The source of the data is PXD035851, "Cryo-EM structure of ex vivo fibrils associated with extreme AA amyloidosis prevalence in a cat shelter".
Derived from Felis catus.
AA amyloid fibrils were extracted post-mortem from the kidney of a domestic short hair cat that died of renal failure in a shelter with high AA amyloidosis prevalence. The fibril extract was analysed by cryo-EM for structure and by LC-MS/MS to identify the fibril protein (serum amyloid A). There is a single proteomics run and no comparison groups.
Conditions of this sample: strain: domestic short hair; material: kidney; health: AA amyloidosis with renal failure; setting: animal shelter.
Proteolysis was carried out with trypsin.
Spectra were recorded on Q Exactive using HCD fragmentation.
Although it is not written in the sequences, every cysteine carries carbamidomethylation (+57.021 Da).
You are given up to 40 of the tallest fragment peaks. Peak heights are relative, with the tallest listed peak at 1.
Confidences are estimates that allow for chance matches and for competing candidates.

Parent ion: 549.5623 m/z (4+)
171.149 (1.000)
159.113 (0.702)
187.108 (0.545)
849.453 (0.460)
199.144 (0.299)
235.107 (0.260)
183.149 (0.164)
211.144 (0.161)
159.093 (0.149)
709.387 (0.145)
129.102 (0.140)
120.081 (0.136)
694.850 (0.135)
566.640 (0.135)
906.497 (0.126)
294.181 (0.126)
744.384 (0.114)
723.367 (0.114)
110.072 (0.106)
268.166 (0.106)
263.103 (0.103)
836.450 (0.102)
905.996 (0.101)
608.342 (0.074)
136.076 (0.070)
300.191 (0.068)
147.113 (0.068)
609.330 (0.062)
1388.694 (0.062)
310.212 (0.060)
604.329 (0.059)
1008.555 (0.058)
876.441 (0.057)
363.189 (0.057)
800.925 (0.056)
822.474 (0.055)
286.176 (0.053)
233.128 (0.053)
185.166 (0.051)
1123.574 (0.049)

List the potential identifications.
- VVSVLPIVHQDWLTGKEFK: high, 99%

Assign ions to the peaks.
y1 147.113
y2 294.181
y5 608.342
y6 709.387
y7 822.474
y8 1008.555
y9 1123.574
y11 1388.694
y11++ 694.850
y12++ 744.384
y13++ 800.925
y14++ 849.453
y14+++ 566.640
y15++ 905.996
y15+++ 604.329
b2 199.144
b3 286.176
y1-H2O 129.102
b3-H2O 268.166
a2 171.149
internal-VS-CO 159.113
internal-LP-CO 183.149
internal-VS 187.108
internal-LP 211.144
internal-SVL 300.191
internal-VLP 310.212
imm. H 110.072
imm. F 120.081
imm. W 159.093
y15++ isotope 906.497

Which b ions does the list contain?
b2 and b3.

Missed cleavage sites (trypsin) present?
Yes, 1: after K16.

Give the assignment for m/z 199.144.
m/z 199.144 is labelled b2, which refers to the first 2 residues (VV), charge 1+.